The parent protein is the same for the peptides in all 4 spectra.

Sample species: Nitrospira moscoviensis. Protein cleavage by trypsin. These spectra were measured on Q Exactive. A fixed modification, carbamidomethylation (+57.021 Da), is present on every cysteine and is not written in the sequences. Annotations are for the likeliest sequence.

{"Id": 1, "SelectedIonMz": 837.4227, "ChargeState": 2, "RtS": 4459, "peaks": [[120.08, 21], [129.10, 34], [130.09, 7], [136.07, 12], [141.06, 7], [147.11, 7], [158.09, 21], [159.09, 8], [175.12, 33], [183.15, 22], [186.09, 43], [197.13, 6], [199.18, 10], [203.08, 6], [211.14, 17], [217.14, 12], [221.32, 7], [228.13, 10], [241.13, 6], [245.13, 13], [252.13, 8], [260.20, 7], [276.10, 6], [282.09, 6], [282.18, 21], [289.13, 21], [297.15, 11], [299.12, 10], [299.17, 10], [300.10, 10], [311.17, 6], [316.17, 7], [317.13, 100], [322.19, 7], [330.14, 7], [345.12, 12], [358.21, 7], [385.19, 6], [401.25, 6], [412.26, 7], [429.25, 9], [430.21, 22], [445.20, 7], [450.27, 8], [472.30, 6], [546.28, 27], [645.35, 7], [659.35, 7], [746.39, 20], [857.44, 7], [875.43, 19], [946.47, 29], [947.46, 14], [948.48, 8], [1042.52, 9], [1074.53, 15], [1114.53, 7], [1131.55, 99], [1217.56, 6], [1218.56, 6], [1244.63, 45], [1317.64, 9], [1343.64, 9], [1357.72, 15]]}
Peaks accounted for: 317.13 [b(3)]; 1131.55 [y(11)]; 1244.63 [y(12)]; 186.09 [b(2)]; 175.12 [y(1)]; 946.47 [y(9)]; 546.28 [y(5)]; 430.21 [b(4)]; 158.09 [a(2)]; 289.13 [a(3)]; 746.39 [y(7)]; 875.43 [y(8)]; 1357.72 [y(13)]; 1074.53 [y(10)]; 245.13 [int. ML]; 217.14 [int. ML-CO]; 299.12 [b(3)-H2O]; 228.13 [int. VGA]; 300.10 [b(3)-NH3]; 299.17 [int. LGQ]; 429.25 [int. AMLL]; 159.09 [imm W]; 1114.53 [y(11)-NH3]; 316.17 [int. AML]; 645.35 [y(6)]; 358.21 [int. MLL]; 412.26 [int. LLGQ]; 203.08 [int. AM]
Shortlist:
  NAMLLGQAETVGAGWR, 99%

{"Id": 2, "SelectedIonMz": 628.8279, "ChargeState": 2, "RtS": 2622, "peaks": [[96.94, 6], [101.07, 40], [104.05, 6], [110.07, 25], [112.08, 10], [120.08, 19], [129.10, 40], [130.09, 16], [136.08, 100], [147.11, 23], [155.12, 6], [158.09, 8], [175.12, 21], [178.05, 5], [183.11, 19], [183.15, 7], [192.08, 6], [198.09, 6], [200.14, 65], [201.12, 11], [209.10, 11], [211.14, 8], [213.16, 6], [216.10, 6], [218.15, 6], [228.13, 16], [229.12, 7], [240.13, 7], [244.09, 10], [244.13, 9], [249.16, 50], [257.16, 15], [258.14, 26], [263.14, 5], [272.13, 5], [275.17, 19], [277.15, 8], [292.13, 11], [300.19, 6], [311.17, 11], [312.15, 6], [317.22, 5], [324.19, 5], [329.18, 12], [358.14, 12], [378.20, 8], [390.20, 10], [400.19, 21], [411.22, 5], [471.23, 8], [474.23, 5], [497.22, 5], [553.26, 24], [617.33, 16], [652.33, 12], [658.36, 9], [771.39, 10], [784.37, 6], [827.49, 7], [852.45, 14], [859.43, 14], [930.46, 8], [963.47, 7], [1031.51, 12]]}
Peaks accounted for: 136.08 [imm Y]; 249.16 [a(2)]; 129.10 [y(1)-H2O]; 101.07 [imm Q]; 258.14 [y(2)-NH3]; 553.26 [y(4)]; 147.11 [y(1)]; 275.17 [y(2)]; 130.09 [y(1)-NH3]; 257.16 [y(2)-H2O]; 852.45 [y(7)]; 652.33 [y(5)]; 390.20 [y(3)]; 277.15 [b(2)]; 963.47 [y(8)-NH3]; 300.19 [int. SLV]; 474.23 [b(4)-H2O]
Shortlist:
  LYQSLVYDQK, 99%
Likely also present: NITAGANPMEIK/2 at m/z 629.82, with 228.13 [b(2)]; 329.18 [b(3)]; 617.33 [y(5)]; 859.43 [y(8)]; 930.46 [y(9)]

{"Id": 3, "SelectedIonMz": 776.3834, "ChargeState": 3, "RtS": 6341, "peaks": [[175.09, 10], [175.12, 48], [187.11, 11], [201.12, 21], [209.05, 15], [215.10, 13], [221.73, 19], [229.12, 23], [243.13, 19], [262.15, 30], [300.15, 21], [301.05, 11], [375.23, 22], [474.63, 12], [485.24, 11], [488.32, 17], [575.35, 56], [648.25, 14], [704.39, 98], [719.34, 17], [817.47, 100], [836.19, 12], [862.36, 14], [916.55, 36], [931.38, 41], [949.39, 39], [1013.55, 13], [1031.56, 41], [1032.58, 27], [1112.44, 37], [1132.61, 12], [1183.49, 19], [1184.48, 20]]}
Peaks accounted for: 817.47 [y(7)]; 704.39 [y(6)]; 575.35 [y(5)]; 175.12 [y(1)]; 931.38 [b(9)-H2O]; 1031.56 [y(9)]; 949.39 [b(9)]; 1112.44 [b(10)]; 916.55 [y(8)]; 262.15 [y(2)]; 229.12 [int. LD]; 375.23 [y(3)]; 300.15 [int. ALD]; 201.12 [int. SI]; 243.13 [int. LE]; 1183.49 [b(11)]; 488.32 [y(4)]; 862.36 [b(8)]; 1013.55 [y(9)-H2O]; 215.10 [int. DV]; 187.11 [int. DV-CO]
Shortlist:
  VPNYASDDSYALDVLESILSR, 99%

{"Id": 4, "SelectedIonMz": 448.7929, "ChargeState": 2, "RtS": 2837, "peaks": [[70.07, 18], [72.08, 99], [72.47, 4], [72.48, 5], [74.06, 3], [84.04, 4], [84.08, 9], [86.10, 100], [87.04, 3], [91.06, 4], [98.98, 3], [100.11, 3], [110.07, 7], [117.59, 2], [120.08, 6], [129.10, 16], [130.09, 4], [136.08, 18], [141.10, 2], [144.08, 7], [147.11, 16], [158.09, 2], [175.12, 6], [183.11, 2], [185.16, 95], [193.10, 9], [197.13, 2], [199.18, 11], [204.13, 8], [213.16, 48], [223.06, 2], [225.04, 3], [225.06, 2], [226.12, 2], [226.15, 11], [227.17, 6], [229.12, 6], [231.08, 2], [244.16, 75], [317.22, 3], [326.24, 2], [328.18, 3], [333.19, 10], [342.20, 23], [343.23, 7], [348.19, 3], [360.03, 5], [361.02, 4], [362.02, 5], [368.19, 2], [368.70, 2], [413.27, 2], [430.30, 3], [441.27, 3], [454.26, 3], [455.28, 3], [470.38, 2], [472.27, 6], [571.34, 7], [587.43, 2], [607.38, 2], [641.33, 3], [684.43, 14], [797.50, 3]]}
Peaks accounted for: 86.10 [imm L/I]; 72.08 [imm V]; 185.16 [a(2)]; 244.16 [y(2)]; 213.16 [b(2)]; 342.20 [int. LVE]; 70.07 [imm P]; 129.10 [y(1)-H2O]; 147.11 [y(1)]; 684.43 [y(6)]; 199.18 [int. LL-CO]; 226.15 [y(2)-H2O]; 84.08 [imm K-NH3]; 571.34 [y(5)]; 343.23 [y(3)]; 472.27 [y(4)]; 229.12 [int. VE]; 227.17 [int. LL]; 84.04 [imm E-H2O]; 130.09 [y(1)-NH3]; 455.28 [int. LLVE]; 454.26 [y(4)-H2O]; 441.27 [int. LVEV]; 328.18 [int. VEV]; 797.50 [y(7)]; 326.24 [b(3)]; 197.13 [int. VP]
Shortlist:
  VLLVEVPK, 99%

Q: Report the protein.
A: Putative Zn-dependent peptidase, M16 family (NITMOv2_4176, A0A0K2GHZ8).

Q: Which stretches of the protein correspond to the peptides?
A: VLLVEVPK (43-50), VPNYASDDSYALDVLESILSR (278-298), LYQSLVYDQK (304-313), NAMLLGQAETVGAGWR (389-404).

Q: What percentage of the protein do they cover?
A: Together they cover 55 out of 459 residues (12%).